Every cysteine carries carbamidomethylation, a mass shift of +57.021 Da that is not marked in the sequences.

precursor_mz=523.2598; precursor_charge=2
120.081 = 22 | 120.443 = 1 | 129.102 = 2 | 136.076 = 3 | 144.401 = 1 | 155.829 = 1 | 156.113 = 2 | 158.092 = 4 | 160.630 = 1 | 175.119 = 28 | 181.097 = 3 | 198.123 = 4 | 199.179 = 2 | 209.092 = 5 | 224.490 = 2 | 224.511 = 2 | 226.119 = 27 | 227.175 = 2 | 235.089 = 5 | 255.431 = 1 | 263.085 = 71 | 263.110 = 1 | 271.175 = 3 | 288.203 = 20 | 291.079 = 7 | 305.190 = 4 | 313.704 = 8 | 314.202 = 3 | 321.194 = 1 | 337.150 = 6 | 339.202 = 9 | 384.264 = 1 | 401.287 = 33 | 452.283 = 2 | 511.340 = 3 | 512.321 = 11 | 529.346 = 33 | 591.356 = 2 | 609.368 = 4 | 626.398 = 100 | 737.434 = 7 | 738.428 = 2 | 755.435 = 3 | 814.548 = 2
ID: not identified

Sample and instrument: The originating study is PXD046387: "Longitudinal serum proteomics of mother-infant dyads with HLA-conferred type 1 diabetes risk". Sample organism: Homo sapiens. Conditions of this sample: material: serum; clinical group: HLA-conferred type 1 diabetes risk; time: time of delivery. Protease used: trypsin. Acquisition: HCD on Q Exactive HF.